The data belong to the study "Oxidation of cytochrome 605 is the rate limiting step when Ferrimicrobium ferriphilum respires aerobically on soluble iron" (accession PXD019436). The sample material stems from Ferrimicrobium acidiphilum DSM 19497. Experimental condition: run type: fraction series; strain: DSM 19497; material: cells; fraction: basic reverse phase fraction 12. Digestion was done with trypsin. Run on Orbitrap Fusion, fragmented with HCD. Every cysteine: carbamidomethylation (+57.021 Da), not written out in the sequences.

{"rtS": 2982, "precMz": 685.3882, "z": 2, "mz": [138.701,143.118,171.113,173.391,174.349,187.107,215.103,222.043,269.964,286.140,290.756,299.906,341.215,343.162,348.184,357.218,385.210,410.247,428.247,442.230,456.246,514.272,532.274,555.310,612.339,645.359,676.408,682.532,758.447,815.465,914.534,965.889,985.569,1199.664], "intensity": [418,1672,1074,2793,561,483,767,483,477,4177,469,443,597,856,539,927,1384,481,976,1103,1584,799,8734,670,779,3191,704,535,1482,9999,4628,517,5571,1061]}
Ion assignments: y(4) (348.184), y(6) (532.274), y(7) (645.359), y(8) (758.447), y(9) (815.465), y(10) (914.534), y(11) (985.569), y(13) (1199.664), b(2) (171.113), b(3) (286.140), b(4) (385.210), b(5) (456.246), b(6) (555.310), b(7) (612.339), y(2)-NH3 (187.107), a(2) (143.118), int DV (215.103)
Peptide: GIDVAVGLLPSGSGK, 99%
Monoisotopic mass: 1368.7613 Da | Error: +0.4 ppm | Share of listed intensity explained: 78% | Bonds covered: 9 of 14 | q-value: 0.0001 | From protein: AI-2 transport protein TqsA (tqsA, A0A0D8FUB6) | Location: 181-195 | Species: Ferrimicrobium acidiphilum | Neutral mass: 1368.762 Da | Order not fixed by the main ion series: G1-I2, P10-S11, G12-K15